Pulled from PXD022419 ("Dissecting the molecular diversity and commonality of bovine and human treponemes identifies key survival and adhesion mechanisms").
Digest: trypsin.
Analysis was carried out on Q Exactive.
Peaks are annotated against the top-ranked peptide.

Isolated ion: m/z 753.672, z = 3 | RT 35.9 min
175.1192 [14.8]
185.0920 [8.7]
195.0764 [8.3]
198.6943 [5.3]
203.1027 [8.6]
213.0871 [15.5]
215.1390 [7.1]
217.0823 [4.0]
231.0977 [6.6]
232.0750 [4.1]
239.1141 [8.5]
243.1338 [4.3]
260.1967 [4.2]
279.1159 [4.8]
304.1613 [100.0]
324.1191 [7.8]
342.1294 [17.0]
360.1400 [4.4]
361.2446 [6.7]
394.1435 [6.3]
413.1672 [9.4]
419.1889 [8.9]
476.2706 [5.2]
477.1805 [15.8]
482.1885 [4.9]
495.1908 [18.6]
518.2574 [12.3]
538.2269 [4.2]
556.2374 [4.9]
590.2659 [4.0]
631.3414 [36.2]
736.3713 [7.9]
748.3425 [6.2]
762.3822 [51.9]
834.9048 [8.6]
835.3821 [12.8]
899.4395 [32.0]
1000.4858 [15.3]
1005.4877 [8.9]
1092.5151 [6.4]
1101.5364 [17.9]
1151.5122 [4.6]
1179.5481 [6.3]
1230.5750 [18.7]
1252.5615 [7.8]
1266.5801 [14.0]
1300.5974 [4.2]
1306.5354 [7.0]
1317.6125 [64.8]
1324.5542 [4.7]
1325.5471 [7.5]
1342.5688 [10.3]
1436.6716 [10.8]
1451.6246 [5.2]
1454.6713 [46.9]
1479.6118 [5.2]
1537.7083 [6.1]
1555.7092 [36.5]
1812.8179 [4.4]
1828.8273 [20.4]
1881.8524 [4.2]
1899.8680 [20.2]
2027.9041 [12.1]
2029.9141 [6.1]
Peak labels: 175.1192 (y1), 304.1613 (y2), 419.1889 (y3), 518.2574 (y4), 631.3414 (y5), 762.3822 (y6), 899.4395 (y7), 1000.4858 (y8), 1101.5364 (y9), 1230.5750 (y10), 1317.6125 (y11), 1454.6713 (y12), 1555.7092 (y13), 834.9048 (y14^2), 1828.8273 (y15), 1899.8680 (y16), 231.0977 (b2), 360.1400 (b3), 1436.6716 (y12-H2O), 1537.7083 (y13-H2O), 1881.8524 (y16-H2O), 213.0871 (b2-H2O), 342.1294 (b3-H2O), 413.1672 (b4-H2O), 1342.5688 (b12-H2O), 1479.6118 (b13-H2O), 203.1027 (a2), 215.1390 (internal-LT), 217.0823 (internal-SE), 232.0750 (internal-AC[Carbamidomethyl]), 239.1141 (internal-TH)
Putative IDs:
  ETEAC[Carbamidomethyl]LTHSETTHMLVDER 99%
Chemical formula: C91H147N27O36S2 | Calculated monoisotopic mass: 2257.9943 Da | Explained intensity: 72% | Cleavages seen: 17 of 18 | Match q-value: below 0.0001 | Source protein: AMP-binding enzyme (FUT82_16200, A0A0B7GZZ9)